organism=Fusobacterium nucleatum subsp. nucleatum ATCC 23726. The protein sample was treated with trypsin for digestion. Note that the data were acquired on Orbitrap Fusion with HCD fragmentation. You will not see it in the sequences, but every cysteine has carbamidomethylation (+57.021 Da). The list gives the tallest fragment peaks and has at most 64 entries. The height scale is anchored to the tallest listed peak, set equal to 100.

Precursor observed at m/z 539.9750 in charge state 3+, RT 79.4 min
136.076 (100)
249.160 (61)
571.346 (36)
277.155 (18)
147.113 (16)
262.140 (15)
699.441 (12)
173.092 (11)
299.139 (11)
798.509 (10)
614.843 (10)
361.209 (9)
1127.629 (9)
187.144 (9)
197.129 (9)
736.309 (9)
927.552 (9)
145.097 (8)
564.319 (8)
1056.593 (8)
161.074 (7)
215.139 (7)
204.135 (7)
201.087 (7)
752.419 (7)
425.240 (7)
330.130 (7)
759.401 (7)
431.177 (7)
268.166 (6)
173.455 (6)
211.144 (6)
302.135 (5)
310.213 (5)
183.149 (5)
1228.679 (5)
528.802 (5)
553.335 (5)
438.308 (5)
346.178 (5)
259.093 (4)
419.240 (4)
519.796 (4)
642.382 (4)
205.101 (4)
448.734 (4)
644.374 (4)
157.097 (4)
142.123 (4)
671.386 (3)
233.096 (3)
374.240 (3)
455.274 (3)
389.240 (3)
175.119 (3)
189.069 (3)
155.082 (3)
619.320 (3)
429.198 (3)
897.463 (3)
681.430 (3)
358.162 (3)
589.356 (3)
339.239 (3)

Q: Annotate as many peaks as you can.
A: {"y1 +K": 147.113, "y2 +D": 262.140, "y3 +V": 361.209, "y5 +PI": 571.346, "y6 +K": 699.441, "y7 +V": 798.509, "y8 +E": 927.552, "y9 +E": 1056.593, "y9^2": 528.802, "y10 +A": 1127.629, "y10^2": 564.319, "y11 +T": 1228.679, "y11^2": 614.843, "y12^2 +L": 671.386, "b2 +LY": 277.155, "y5-H2O": 553.335, "y6-H2O": 681.430, "y8-H2O^2": 455.274, "y9-H2O^2": 519.796, "a2": 249.160, "TA-CO internal": 145.097, "TA-H2O internal": 155.082, "TA internal": 173.092, "PI-CO internal": 183.149, "LT-CO internal": 187.144, "LT-H2O internal": 197.129, "AE internal": 201.087, "PI internal": 211.144, "LT internal": 215.139, "EE internal": 259.093, "TAE internal": 302.135, "PIV internal": 310.213, "AEE internal": 330.130, "KPI internal": 339.239, "EEV internal": 358.162, "PIVD internal": 425.240, "AEEV internal": 429.198, "TAEE internal": 431.177, "VKPI internal": 438.308, "Imm-Y": 136.076}

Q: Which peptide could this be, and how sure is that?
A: {"LYLTAEEVKPIVDK": "very strong"}

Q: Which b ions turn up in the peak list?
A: b2.

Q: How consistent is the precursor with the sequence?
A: That is an error of +0.4 ppm, since the calculated m/z is 539.9748.